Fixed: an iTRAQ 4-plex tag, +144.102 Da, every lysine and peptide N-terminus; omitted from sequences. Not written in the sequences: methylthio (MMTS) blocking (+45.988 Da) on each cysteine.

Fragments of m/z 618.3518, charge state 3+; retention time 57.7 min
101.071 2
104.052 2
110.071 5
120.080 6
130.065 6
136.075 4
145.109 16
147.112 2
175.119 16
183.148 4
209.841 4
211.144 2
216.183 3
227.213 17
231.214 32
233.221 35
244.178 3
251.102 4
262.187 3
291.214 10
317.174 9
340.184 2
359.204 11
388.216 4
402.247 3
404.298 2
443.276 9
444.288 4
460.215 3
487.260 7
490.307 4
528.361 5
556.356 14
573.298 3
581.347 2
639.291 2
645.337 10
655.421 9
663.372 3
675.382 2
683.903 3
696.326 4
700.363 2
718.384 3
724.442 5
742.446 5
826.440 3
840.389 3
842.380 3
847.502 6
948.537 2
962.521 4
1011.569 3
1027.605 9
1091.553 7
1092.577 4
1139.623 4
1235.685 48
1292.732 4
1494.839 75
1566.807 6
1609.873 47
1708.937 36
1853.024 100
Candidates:
- VN[Deamidated]GAPIELIRPEMLR [tentative, 45%]
Ion assignments: immonium M = 104.052, tag ion = 145.109, y1 = 175.119, a1 = 216.183, b1 = 244.178, int PIE = 340.184, b2 = 359.204, b4 = 487.260, y5 = 645.337, y11-NH3^2 = 675.382, y11^2 = 683.903, b7 = 826.440, y8 = 1027.605, y9-NH3 = 1139.623, y13 = 1494.839, y14 = 1609.873

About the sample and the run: Organisms in this study: Triticum aestivum and Triticum turgidum subsp. durum. The sample: material: wholemeal flour (grain); extract: total extractable protein (50% 1-propanol, Tris-HCl, DTT), tryptic peptides; itraq mix: control cultivar (114, 116) and ATI-silenced line (115, 117). Enzymatic digestion was performed using trypsin. For these measurements the instrument was Q Exactive HF.